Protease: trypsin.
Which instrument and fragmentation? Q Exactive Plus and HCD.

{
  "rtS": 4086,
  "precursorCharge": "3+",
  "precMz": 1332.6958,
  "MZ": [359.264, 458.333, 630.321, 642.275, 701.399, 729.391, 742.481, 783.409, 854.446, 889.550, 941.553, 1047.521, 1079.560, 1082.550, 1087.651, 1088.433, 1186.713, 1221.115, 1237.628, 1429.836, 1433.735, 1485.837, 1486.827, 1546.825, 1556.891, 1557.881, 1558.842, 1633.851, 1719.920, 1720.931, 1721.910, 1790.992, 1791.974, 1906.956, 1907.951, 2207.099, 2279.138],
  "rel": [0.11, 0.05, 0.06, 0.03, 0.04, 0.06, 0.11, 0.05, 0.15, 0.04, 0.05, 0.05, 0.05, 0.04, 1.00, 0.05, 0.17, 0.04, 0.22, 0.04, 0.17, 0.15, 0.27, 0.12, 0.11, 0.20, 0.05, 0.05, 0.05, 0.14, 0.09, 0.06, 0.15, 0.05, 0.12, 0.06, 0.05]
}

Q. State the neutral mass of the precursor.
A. Using (m/z − 1.00728) × 3, the mass is 3995.066 Da.

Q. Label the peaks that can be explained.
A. 359.264 (y3+), 458.333 (y4+), 742.481 (y7+), 889.550 (y8+), 1087.651 (y10+), 1186.713 (y11+), 1485.837 (y14+), 1556.891 (y15+), 1719.920 (y16+), 1790.992 (y17+), 783.409 (b7+), 854.446 (b8+), 1079.560 (b10+), 1237.628 (b12+), 1433.735 (b14+), 1546.825 (b15+), 1633.851 (b16+), 1906.956 (b19+), 630.321 (internal-PTFGNL), 1486.827 (y14+ iso1)

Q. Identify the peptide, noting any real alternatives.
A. NDGLNIRAPQGTPVLSSADGEIAYAGNQVPTFGNLVLVK - 0.99

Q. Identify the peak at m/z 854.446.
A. It is b8+ at m/z 854.446: the first 8 residues (NDGLNIRA), charge 1+.

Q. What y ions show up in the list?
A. y3, y4, y7, y8, y10, y11, y14, y15, y16 and y17.

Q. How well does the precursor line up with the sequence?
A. With a calculated m/z of 1332.6990, the error comes to -2.4 ppm.